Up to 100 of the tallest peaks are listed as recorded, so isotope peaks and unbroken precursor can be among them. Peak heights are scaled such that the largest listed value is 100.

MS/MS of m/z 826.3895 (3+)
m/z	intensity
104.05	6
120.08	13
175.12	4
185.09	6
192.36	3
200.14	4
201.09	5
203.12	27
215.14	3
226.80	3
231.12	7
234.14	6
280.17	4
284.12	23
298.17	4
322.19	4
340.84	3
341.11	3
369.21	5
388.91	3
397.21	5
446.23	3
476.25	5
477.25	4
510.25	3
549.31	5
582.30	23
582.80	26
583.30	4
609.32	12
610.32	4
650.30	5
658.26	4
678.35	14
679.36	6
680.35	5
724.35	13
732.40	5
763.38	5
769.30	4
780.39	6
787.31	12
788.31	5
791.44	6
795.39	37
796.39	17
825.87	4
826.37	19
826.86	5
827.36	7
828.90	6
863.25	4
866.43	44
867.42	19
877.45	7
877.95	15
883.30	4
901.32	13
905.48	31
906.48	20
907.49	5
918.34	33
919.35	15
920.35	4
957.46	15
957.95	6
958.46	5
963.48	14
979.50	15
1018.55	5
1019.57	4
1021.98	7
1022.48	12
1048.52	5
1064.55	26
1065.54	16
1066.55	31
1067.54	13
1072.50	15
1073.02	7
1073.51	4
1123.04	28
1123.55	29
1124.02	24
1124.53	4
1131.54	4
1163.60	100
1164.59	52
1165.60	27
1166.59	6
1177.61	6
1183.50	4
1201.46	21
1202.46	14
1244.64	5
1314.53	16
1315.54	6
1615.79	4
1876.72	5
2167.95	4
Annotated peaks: y2 at 234.14, y5 at 609.32, y6 at 724.35, y7 at 795.39, y8 at 866.43, y9 at 979.50, y10 at 1066.55, y11 at 1163.60, y11^2 at 582.30, y15^2 at 780.39, b2 at 201.09, b6 at 658.26, b7 at 787.31, b8 at 918.34, b11 at 1201.46, b12 at 1314.53, y10-H2O at 1048.52, b7-H2O at 769.30, b8-NH3 at 901.32, int(PS) at 185.09, int(LPS-H2O) at 280.17, int(PAD) at 284.12, int(LPS) at 298.17, int(PSLA) at 369.21, int(PADL) at 397.21, M immonium at 104.05, F immonium at 120.08, y11^2 isotope at 582.80, y11^2 2nd isotope at 583.30, y5 isotope at 610.32, b7 isotope at 788.31, y7 isotope at 796.39, y8 isotope at 867.42, b8 isotope at 919.35, b8 2nd isotope at 920.35, y11 isotope at 1164.59, y11 2nd isotope at 1165.60, b11 isotope at 1202.46, b12 isotope at 1315.54
Proposed sequence: AEVENDEMPADLPSLAADFVESK
Assignment confidence: 99%
Modified residues: none; Bonds covered: 13 of 22; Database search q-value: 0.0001; Protein's organism: Homo sapiens; Observed mass: 2476.147 Da; Order taken from the database: A1-E2, V3-D6, P9-D11, F19-E21, S22-K23

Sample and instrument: In terms of species, the sample is from Homo sapiens. Experimental condition: material: tracheal aspirate; clinical group: intubated premature infant with lung injury. The protease here was trypsin. Measured on Q Exactive (HCD).